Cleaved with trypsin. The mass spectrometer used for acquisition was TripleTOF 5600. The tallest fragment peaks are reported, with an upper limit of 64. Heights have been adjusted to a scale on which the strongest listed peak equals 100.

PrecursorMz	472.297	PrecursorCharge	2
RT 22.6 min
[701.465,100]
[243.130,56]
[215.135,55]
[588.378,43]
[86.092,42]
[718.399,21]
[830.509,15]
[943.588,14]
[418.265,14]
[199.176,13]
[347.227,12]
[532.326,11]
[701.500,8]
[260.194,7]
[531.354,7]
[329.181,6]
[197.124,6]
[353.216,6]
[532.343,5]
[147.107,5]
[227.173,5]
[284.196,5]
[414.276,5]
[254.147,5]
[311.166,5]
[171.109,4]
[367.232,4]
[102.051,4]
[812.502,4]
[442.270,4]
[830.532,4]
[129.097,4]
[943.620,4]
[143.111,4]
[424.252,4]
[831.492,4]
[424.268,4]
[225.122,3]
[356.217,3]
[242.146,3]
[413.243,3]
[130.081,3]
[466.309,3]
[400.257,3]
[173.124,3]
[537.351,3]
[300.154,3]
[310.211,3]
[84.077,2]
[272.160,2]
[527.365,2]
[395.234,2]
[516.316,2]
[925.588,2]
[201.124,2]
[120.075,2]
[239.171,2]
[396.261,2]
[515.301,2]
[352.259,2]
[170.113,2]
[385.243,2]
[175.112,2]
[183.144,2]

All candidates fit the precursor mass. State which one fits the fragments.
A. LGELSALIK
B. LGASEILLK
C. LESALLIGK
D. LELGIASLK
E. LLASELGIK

D
Count the b and y ions that match: 5 for A, 4 for B, 3 for C, 10 for D and 4 for E.

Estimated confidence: 99%
Annotated peaks:
y7: 701.465
b2: 243.130
a2: 215.135
y6: 588.378
y8: 830.509
parent: 943.588
y4: 418.265
y3: 347.227
y2: 260.194
y5: 531.354
int. GIAS: 329.181
int. LGI: 284.196
y8-H2O: 812.502
b2-H2O: 225.122
b3: 356.217
b4: 413.243
y4-H2O: 400.257
int. ELG: 300.154
int. IAS: 272.160
b4-H2O: 395.234
y4-NH3 2+: 201.124
a4: 385.243